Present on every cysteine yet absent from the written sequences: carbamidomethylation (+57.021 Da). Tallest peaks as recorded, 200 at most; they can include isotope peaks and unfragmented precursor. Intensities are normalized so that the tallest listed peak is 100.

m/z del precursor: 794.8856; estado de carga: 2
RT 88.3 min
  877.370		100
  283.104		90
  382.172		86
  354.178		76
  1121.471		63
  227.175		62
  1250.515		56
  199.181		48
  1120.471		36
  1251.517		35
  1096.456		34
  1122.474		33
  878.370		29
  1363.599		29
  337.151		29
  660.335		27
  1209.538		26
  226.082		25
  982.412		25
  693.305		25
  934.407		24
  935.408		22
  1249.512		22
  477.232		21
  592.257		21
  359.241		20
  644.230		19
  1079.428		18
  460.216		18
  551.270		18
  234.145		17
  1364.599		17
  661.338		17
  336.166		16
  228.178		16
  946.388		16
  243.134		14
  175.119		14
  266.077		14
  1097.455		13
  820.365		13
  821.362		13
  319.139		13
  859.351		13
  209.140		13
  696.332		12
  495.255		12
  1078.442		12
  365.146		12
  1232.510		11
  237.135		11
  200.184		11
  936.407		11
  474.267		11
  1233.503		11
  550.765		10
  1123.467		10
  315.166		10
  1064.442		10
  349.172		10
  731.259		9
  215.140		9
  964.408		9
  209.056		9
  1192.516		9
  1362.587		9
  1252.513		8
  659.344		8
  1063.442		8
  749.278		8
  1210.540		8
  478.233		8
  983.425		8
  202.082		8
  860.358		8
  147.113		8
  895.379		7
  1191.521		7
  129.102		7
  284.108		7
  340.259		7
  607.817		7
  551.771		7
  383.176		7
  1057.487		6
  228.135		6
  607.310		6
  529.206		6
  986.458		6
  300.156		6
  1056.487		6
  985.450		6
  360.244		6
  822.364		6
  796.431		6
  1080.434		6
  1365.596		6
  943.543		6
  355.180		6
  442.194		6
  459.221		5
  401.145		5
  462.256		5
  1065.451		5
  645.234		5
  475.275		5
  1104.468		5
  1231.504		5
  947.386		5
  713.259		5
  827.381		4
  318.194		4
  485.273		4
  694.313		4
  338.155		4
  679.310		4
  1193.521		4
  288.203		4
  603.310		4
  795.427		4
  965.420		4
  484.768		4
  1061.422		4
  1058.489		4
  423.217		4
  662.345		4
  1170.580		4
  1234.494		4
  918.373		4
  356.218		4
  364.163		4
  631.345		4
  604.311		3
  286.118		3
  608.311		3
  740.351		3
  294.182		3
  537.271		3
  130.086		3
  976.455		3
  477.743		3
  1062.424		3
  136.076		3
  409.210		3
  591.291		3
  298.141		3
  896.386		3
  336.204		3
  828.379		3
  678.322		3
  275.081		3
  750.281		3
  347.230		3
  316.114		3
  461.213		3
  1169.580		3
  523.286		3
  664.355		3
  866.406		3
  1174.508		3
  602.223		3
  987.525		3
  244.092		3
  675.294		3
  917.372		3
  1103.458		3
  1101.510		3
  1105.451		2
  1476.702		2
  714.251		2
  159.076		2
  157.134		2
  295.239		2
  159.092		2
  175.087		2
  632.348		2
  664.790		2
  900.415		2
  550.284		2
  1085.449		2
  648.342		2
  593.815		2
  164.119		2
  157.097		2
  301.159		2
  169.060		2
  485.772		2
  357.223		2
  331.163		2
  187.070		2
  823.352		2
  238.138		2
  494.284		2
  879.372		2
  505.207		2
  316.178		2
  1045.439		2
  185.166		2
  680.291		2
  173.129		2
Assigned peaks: 175.119 is y1, 199.181 is a2, 200.184 is a2 isotope, 227.175 is b2, 228.178 is b2 isotope, 288.203 is y2, 300.156 is IEG internal, 301.159 is IEG internal isotope, 316.114 is EGE internal, 340.259 is b3, 356.218 is LIE internal, 359.241 is y3, 360.244 is y3 isotope, 474.267 is y4, 603.310 is y5, 604.311 is y5 isotope, 660.335 is y6, 661.338 is y6 isotope, 662.345 is y6 2nd isotope, 820.365 is y7, 821.362 is y7 isotope, 822.364 is y7 2nd isotope, 917.372 is y8-NH3, 934.407 is y8, 935.408 is y8 isotope, 936.407 is y8 2nd isotope, 986.458 is b9, 1045.439 is y9-H2O, 1063.442 is y9, 1064.442 is y9 isotope, 1065.451 is y9 2nd isotope, 1120.471 is y10, 1231.504 is y11-H2O, 1249.512 is y11, 1362.587 is y12
Rank 1: LLIEGENCGEDALR
Posterior probability: 99%
Modified residues: only the fixed ones
Formula: C65H109N19O25S
Mass error: +0.2 ppm
Bond coverage: 12 of 13
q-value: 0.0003
Protein match: S-adenosylmethionine-dependent nucleotide dehydratase RSAD2 (RSAD2, Q8WXG1)
Protein positions: 251-264
Cleavage: one end was not made by the enzyme

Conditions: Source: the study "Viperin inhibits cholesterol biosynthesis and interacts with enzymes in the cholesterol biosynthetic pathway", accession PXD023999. This sample is of Homo sapiens origin. The study asks how the antiviral protein viperin affects cholesterol biosynthesis and which proteins it binds. FLAG-tagged viperin or empty vector was expressed in HEK293T cells, and anti-FLAG immunoprecipitates were analysed by label-free proteomics in triplicate to define the viperin interactome. Sample conditions: strain: HEK293T; material: cells; genotype: 3x-FLAG-viperin overexpression; treatment: anti-FLAG pull-down; extract: anti-FLAG immunoprecipitation. The digestion used trypsin. Spectra were acquired by HCD fragmentation; the instrument was Orbitrap Fusion.